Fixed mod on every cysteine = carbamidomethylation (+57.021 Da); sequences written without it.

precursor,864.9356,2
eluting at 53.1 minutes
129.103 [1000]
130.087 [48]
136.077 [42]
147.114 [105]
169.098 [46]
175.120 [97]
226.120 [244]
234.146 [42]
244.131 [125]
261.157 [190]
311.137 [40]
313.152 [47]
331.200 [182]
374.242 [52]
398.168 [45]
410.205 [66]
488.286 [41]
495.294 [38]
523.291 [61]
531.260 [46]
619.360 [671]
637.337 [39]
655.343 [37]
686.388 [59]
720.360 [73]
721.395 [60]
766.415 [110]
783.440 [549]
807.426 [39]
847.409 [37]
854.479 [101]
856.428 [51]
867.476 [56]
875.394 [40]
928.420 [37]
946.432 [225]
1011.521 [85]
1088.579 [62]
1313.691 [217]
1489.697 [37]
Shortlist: {"DGDKPQSFAPPTNINK": 0.99}
Modifications: none
Molecular formula: C75H117N21O26
Calculated mass: 1727.8479 Da
Mass error: +5.1 ppm
Intensity explained: 72%
Backbone bonds with an ion: 11 of 15
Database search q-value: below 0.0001
Protein: Nuclear pore protein (CAALFM_C201220WA, A0A1D8PGB0)
Protein positions: 366-381
Taxon: Candida albicans
Measured neutral mass: 1727.857 Da
Matched peaks:
| m/z | ion |
|---|---|
| 129.103 | y1-H2O |
| 783.440 | y7 |
| 226.120 | int(PQ) |
| 946.432 | b9 |
| 1313.691 | y12 |
| 261.157 | y2 |
| 244.131 | y2-NH3 |
| 766.415 | y7-NH3 |
| 147.114 | y1 |
| 854.479 | y8 |
| 410.205 | int(PPTN) |
| 1088.579 | y10 |
| 523.291 | int(PPTNI) |
| 721.395 | y13²⁺ |
| 686.388 | y6 |
| 374.242 | y3 |
| 856.428 | prec-NH3²⁺ |
| 130.087 | y1-NH3 |
| 313.152 | int(PQS) |
| 169.098 | int(AP) |
| 531.260 | int(PQSFA) |
| 398.168 | b4-H2O |
| 488.286 | y4 |
| 875.394 | b8 |
| 637.337 | int(PPTNIN) |
| 807.426 | y15²⁺ |
| 928.420 | b9-H2O |

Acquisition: The sample was taken from Candida albicans. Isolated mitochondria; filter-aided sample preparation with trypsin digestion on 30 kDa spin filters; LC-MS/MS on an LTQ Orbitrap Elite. Proteins were digested with trypsin. Fragmentation by HCD; spectra measured on LTQ Orbitrap Elite.